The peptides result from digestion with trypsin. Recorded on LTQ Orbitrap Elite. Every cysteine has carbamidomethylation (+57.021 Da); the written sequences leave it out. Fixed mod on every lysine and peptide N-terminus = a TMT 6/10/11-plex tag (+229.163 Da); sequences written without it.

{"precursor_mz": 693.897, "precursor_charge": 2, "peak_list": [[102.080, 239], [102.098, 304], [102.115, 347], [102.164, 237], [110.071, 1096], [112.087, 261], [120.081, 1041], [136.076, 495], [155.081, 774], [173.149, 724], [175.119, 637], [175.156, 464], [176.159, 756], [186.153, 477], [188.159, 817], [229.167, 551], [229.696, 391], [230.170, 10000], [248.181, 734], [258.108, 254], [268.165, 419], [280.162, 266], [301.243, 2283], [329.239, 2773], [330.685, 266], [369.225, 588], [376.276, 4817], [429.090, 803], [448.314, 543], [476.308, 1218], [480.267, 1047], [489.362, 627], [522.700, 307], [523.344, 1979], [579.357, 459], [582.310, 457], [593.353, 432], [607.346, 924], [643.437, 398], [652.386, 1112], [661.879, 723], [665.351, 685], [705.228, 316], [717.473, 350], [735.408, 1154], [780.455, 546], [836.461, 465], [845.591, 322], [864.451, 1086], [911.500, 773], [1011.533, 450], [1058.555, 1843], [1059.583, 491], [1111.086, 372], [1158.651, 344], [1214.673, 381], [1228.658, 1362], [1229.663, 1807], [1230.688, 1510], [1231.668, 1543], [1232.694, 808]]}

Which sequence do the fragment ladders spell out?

The precursor sits at m/z 693.897 with charge 2+, so the neutral mass is 1385.779 Da.

The y-ion series, read from the C-terminus, with a start of 19.018 (water plus a proton):
y1 376.276: +357.258 = K(+229.16)
y2 523.344: +147.068 = F
y3 652.386: +129.042 = E
y 1058.555: +406.169 = a gap (residues unknown)
From the last y ion to the intact peptide (MH+): 328.23 = V with the terminal +229.16

From the N-terminus, the b series, with one proton (1.007) as its origin:
b1 329.239: +328.232 = V with the terminal +229.16
b2 476.308: +147.069 = F
b3 607.346: +131.038 = M
b4 735.408: +128.062 = Q
b5 864.451: +129.043 = E
Difference between MH+ less water and the last b ion: 504.33 = perhaps F + K(+229.16) (order unknown)

We match the spectrum to VFMQEFK, calculated mass 1385.778 Da.

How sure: 99%
Peaks accounted for: 376.276 y1; 523.344 y2; 652.386 y3; 1058.555 y6; 329.239 b1; 476.308 b2; 607.346 b3; 735.408 b4; 864.451 b5; 301.243 a1; 448.314 a2; 579.357 a3; 120.081 imm F; 230.170 cleaved tag